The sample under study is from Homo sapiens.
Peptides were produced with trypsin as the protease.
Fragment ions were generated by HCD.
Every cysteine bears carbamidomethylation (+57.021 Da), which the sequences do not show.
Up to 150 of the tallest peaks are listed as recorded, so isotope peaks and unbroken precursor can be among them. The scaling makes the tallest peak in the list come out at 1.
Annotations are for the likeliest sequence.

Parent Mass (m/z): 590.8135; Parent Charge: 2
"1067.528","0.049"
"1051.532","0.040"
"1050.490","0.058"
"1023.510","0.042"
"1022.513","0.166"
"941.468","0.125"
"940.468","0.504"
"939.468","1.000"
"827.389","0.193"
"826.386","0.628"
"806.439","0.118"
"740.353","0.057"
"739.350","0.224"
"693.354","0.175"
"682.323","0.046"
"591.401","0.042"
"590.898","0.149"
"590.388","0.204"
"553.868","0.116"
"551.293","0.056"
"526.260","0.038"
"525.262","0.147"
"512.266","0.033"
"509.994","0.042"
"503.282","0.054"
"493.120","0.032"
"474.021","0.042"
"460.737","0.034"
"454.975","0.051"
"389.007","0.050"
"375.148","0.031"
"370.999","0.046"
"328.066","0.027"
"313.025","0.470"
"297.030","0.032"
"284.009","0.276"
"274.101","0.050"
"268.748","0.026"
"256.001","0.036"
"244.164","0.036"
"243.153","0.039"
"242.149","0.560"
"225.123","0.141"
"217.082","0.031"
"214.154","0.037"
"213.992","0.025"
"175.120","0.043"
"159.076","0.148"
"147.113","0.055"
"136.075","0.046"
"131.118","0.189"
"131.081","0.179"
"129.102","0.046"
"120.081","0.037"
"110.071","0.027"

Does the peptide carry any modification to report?
No reportable modification.

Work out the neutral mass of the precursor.
By the relation M = (m/z − 1.00728) × 2, M is 1179.612 Da.

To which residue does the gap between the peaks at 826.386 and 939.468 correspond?
The interval measures 113.082 and matches leucine or isoleucine (L/I), residue mass 113.084.

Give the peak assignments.
175.120: y1 +R
551.293: y4 +YNV
739.350: y6 +GM
826.386: y7 +S
939.468: y8 +L
1067.528: y9 +Q
242.149: b2 +IQ
525.262: y9-18^2+
225.123: b2-17
214.154: a2
136.075: immonium Y
243.153: b2 M+1
740.353: y6 M+1
827.389: y7 M+1
940.468: y8 M+1
941.468: y8 M+2

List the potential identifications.
* IQLSGMYNVR, highly likely, 90%